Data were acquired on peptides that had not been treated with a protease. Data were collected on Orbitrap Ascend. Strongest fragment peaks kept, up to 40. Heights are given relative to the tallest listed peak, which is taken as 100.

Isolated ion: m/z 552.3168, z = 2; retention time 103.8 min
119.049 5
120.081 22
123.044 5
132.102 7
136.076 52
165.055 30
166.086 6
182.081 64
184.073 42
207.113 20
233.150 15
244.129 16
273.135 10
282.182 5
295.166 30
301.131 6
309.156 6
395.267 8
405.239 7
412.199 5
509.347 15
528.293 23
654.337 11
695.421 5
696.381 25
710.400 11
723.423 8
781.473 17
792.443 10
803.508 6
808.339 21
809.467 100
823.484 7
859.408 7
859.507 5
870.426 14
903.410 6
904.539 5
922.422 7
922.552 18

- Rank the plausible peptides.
  NWKVPAILY (almost certain, 99%)

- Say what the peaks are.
  182.081 (y1), 295.166 (y2), 803.508 (y7), 301.131 (b2), 528.293 (b4), 696.381 (b6), 809.467 (b7), 405.239 (b7(2+)), 922.552 (b8), 412.199 (b3-17), 792.443 (b7-17), 904.539 (b8-18), 273.135 (a2), 781.473 (a7), 282.182 (PAI internal), 395.267 (PAIL internal), 136.076 (imm Y)

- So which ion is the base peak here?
  Identity of m/z 809.467: b7 - the first 7 residues (NWKVPAI), charge 1+.

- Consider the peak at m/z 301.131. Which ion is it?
  What appears at m/z 301.131 is b2, namely the first 2 residues (NW), charge 1+.